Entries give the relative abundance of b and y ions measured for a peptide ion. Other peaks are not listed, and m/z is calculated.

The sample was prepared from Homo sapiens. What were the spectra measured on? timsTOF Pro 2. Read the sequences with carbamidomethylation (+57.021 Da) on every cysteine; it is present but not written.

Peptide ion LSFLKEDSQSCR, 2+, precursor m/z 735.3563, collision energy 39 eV
348.192|953 [b3]
461.276|999 [b4]
589.371|343 [b5]
637.272|519 [y5]
718.413|267 [b6]
752.299|541 [y6]
833.440|191 [b7]
881.342|275 [y7]
1009.437|511 [y8]
1122.521|412 [y9]

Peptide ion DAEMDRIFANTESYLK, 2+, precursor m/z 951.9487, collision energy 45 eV
316.114|349 [b3]
510.292|999 [y4]
740.383|759 [y6]
978.435|505 [b8]
1072.531|855 [y9]
1393.605|722 [b12]
1643.701|265 [b14]

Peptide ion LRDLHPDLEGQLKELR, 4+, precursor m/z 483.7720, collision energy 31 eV
270.192|599 [b2]
288.203|609 [y2]
318.185|604 [b5^2+]
385.219|577 [b3]
417.246|999 [y3]
424.225|363 [b7^2+]
486.777|235 [y8^2+]
498.303|593 [b4]
543.319|502 [y9^2+]
545.288|614 [b9^2+]
545.341|529 [y4]
573.799|695 [b10^2+]
600.833|363 [y10^2+]
635.362|742 [b5]
637.828|507 [b11^2+]
649.359|716 [y11^2+]
658.425|395 [y5]
786.483|230 [y6]
843.505|347 [y7]
847.442|208 [b7]
972.547|406 [y8]
1085.631|711 [y9]

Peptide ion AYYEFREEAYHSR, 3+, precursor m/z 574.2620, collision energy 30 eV
235.108|179 [b2]
262.151|87 [y2]
398.171|67 [b3]
399.210|114 [y3]
524.252|63 [y8^2+]
527.214|27 [b4]
544.738|96 [b8^2+]
562.273|94 [y4]
597.786|333 [y9^2+]
633.310|105 [y5]
662.307|513 [y10^2+]
674.282|80 [b5]
730.318|72 [b11^2+]
743.839|999 [y11^2+]
762.353|99 [y6]
825.371|343 [y12^2+]
830.383|81 [b6]
891.396|133 [y7]
959.426|29 [b7]
1088.468|37 [b8]
1159.505|52 [b9]

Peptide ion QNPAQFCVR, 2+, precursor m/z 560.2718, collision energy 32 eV
434.218|927 [y3]
581.286|492 [y4]
709.345|999 [y5]
780.382|912 [y6]
877.435|709 [y7]

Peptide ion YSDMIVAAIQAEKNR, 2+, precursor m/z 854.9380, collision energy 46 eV
366.130|944 [b3]
417.257|385 [y3]
497.170|999 [b4]
546.299|496 [y4]
610.254|747 [b5]
617.337|519 [y5]
709.323|637 [b6]
745.395|802 [y6]
780.360|527 [b7]
851.397|189 [b8]
858.479|999 [y7]
929.516|606 [y8]
1000.553|574 [y9]
1092.539|212 [b10]
1099.622|621 [y10]
1212.706|157 [y11]
1343.746|79 [y12]